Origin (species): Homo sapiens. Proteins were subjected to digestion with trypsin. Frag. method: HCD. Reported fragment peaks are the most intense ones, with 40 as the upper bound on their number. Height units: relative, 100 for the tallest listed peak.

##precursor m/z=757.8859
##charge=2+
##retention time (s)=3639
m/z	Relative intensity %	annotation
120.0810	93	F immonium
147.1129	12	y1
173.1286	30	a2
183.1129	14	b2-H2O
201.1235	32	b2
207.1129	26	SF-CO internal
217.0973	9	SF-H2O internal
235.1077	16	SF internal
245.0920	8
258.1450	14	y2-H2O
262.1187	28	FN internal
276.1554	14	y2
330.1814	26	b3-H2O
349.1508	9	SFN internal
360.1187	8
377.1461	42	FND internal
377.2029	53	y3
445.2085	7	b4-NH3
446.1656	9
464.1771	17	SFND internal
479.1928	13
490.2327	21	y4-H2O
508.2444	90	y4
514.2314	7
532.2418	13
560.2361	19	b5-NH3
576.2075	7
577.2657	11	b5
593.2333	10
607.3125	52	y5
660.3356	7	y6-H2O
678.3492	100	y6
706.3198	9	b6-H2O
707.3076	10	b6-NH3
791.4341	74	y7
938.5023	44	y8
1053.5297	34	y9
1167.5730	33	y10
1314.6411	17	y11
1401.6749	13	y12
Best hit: ISFNDFLAVMTQ[Deamidated]K
How sure: 99%
Modifications: deamidation on Q12
Calculated mass: 1513.7487 Da
Share of listed intensity explained: 93%
Protein's organism: Homo sapiens